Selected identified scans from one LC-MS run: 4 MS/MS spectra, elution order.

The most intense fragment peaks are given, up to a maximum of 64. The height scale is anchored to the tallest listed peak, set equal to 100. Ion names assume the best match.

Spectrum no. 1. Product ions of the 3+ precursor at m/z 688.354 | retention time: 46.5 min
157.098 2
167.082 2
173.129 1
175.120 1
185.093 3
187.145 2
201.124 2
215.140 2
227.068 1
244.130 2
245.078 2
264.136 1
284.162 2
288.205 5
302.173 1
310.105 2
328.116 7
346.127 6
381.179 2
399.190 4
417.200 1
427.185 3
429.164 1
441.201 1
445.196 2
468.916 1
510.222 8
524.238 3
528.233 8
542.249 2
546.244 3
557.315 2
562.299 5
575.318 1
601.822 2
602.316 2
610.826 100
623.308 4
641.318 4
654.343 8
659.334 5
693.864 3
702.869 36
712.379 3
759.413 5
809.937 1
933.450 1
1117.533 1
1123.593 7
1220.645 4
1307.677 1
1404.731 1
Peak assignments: y1 (175.120), y2 (288.205), y5 (575.318), y6 (712.379), y10 (1123.593), y10^2 (562.299), y11 (1220.645), y11^2 (610.826), y12 (1307.677), y12^2 (654.343), y13 (1404.731), y13^2 (702.869), y14^2 (759.413), y15^2 (809.937), b2 (245.078), b3 (346.127), b4 (445.196), b5 (546.244), b6 (659.334), y4-17^2 (244.130), y11-18^2 (601.822), y11-17^2 (602.316), y13-18^2 (693.864), b2-18 (227.068), b3-18 (328.116), b4-18 (427.185), b5-18 (528.233), b6-18 (641.318), a4 (417.200), PS-28 internal (157.098), PS-18 internal (167.082), TV-28 internal (173.129), PS internal (185.093), TI-28 internal (187.145), TV internal (201.124), TI internal (215.140), TVT-18 internal (284.162), TVT internal (302.173)
First choice: EDTVTIPSPPTNVHASEIR, 0.99
PTMs: none
Elemental formula: C88H143N25O32
Calculated monoisotopic mass: 2062.0331 Da
Share of listed intensity explained: 88%

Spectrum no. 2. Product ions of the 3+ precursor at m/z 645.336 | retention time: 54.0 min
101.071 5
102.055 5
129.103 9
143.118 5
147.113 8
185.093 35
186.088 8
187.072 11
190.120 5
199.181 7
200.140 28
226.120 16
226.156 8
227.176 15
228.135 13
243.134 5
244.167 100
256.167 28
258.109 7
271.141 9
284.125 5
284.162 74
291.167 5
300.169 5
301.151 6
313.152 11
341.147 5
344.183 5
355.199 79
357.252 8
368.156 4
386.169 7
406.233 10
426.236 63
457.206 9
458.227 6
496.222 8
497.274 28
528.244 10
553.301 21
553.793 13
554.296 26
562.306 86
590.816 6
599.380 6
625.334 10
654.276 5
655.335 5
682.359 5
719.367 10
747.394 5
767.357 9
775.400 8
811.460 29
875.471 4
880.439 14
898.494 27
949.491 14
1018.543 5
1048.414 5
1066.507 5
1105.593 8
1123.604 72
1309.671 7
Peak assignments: y1 (147.113), y2 (244.167), y3 (357.252), y5 (599.380), y7 (811.460), y7^2 (406.233), y8 (898.494), y10 (1123.604), y10^2 (562.306), y12 (1309.671), y12^2 (655.335), y14^2 (719.367), b2 (185.093), b3 (284.162), b4 (355.199), b5 (426.236), b6 (497.274), b7 (554.296), b8 (625.334), b9 (682.359), y1-18 (129.103), y2-18 (226.156), y10-18 (1105.593), y10-18^2 (553.301), y10-17^2 (553.793), a3 (256.167), GAG internal (186.088), GE internal (187.072), LL-28 internal (199.181), PQ internal (226.120), LL internal (227.176), EL internal (243.134), AGE internal (258.109), AAAG internal (271.141), GEP internal (284.125), PQS internal (313.152), PQSPDE internal (654.276), imm(Q) (101.071), imm(E) (102.055)
First choice: [Acetyl]-AAVAAAGAGEPQSPDELLPK, 0.99
PTMs: acetylation on the N-terminus
Elemental formula: C84H136N22O30
Calculated monoisotopic mass: 1932.9793 Da
Share of listed intensity explained: 82%

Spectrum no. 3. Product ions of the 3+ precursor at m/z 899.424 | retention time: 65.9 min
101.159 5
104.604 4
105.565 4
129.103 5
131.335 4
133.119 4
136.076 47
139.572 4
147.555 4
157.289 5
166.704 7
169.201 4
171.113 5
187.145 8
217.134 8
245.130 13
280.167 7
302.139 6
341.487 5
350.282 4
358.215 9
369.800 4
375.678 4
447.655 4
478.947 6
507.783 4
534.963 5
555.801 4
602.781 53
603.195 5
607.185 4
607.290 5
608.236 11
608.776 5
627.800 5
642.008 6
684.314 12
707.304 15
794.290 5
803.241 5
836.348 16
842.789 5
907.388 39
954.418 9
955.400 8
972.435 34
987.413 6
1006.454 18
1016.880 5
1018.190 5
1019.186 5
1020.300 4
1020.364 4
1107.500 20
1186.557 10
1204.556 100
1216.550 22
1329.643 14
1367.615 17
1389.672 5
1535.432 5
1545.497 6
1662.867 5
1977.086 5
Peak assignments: y5 (608.236), y6 (707.304), y7 (836.348), y8 (907.388), y9 (1006.454), y10 (1107.500), y11 (1204.556), y11^2 (602.781), y12 (1367.615), y12^2 (684.314), b9 (972.435), b11 (1216.550), b12 (1329.643), y1-18 (129.103), y11-18 (1186.557), b9-18 (954.418), b9-17 (955.400), a2 (187.145), VA internal (171.113), PF-28 internal (217.134), PF internal (245.130), PFI internal (358.215), imm(Y) (136.076)
First choice: TLEDVNDNAPFIYPTVAEVC[Carbamidomethyl]DDAK, 0.90
PTMs: carbamidomethylation on C20
Elemental formula: C117H178N28O43S
Calculated monoisotopic mass: 2695.2323 Da
Share of listed intensity explained: 72%

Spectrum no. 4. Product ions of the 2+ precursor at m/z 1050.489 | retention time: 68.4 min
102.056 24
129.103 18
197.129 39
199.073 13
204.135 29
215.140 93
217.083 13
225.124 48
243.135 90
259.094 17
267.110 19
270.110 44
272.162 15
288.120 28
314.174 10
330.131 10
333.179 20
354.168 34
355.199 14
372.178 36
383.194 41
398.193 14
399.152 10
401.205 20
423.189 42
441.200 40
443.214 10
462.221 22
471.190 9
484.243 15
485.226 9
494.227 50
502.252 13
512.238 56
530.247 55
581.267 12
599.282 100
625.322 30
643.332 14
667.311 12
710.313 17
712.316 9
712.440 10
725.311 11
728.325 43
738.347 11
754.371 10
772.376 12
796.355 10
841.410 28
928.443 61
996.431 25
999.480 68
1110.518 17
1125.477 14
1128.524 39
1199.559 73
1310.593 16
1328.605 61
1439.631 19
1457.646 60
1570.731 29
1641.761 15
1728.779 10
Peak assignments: y2 (204.135), y3 (333.179), y4 (462.221), y5 (599.282), y6 (728.325), y7 (841.410), y8 (928.443), y9 (999.480), y10 (1128.524), y11 (1199.559), y12 (1328.605), y13 (1457.646), y14 (1570.731), y15 (1641.761), b2 (243.135), b3 (372.178), b5 (530.247), b6 (643.332), b7 (772.376), y1-18 (129.103), y5-18 (581.267), y6-18 (710.313), y10-18 (1110.518), y12-18 (1310.593), y13-18 (1439.631), b2-18 (225.124), b3-18 (354.168), b4-18 (441.200), b5-18 (512.238), b6-18 (625.322), b7-18 (754.371), a1 (102.056), a2 (215.140), a5 (502.252), Q[Deamidated]S-18 internal (199.073), Q[Deamidated]S internal (217.083), EE internal (259.094), EH internal (267.110), Q[Deamidated]SA-18 internal (270.110), SAL internal (272.162), Q[Deamidated]SA internal (288.120), ALE internal (314.174), EEA internal (330.131), LQ[Deamidated]SA internal (401.205), ALEE internal (443.214)
First choice: ELQ[Deamidated]SALEEAEASLEHEEGK, 0.99
PTMs: deamidation on Q3
Elemental formula: C87H138N22O38
Calculated monoisotopic mass: 2098.9542 Da
Share of listed intensity explained: 81%

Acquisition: The sample under study is from Homo sapiens. Sample conditions: clinical group: histologically normal; time: adult; material: heart; extract: basic reversed-phase peptide fractionation; method: basic reversed-phase fractionation, LTQ Orbitrap Velos; fraction: 14. MS/MS fragmentation: HCD.